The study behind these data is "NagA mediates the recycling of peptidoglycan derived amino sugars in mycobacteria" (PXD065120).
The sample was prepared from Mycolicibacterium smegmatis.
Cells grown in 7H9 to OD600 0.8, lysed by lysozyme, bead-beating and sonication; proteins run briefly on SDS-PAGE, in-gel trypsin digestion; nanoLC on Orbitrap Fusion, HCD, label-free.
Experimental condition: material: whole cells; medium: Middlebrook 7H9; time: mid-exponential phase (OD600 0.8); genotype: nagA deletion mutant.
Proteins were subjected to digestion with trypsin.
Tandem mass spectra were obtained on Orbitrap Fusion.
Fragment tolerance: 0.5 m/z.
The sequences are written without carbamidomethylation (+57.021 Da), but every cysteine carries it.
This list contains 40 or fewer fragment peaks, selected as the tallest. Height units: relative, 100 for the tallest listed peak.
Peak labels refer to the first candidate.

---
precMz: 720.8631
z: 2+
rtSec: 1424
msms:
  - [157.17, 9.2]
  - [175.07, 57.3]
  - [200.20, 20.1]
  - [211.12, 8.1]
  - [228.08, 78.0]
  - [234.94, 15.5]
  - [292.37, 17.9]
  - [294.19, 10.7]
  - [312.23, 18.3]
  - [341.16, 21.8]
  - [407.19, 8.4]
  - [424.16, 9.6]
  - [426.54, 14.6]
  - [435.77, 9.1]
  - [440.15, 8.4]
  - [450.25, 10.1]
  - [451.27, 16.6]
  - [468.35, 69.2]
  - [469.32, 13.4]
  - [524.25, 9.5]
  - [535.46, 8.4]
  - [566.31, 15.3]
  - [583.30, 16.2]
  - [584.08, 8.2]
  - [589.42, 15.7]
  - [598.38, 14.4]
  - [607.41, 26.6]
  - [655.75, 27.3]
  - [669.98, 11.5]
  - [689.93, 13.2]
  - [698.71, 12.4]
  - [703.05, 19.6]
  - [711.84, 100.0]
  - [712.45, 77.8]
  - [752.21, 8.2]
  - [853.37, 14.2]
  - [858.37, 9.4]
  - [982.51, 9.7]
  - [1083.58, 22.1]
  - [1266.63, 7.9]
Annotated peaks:
y1 +R	175.07
y3 +HR	468.35
y4 +D	583.30
y7++ +TAD	435.77
y10++ +LTE	607.41
b2 +LN	228.08
b3 +L	341.16
b8	858.37
b11 +DHR	1266.63
y1-H2O	157.17
y3-H2O	450.25
y3-NH3	451.27
y4-NH3	566.31
y7-NH3	853.37
y8-NH3	982.51
y10-H2O++	598.38
b2-NH3	211.12
b4-H2O	424.16
a2	200.20
p-H2O++	711.84
y3 iso1	469.32
Peptide matches: {"LNLTETADDHRR": "99%"}
Elemental formula: C58H97N21O22
Precursor mass error: -0.0 ppm
Bonds covered: 6 of 11
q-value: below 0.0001
Protein's organism: Mycolicibacterium smegmatis
Precursor neutral mass: 1439.712 Da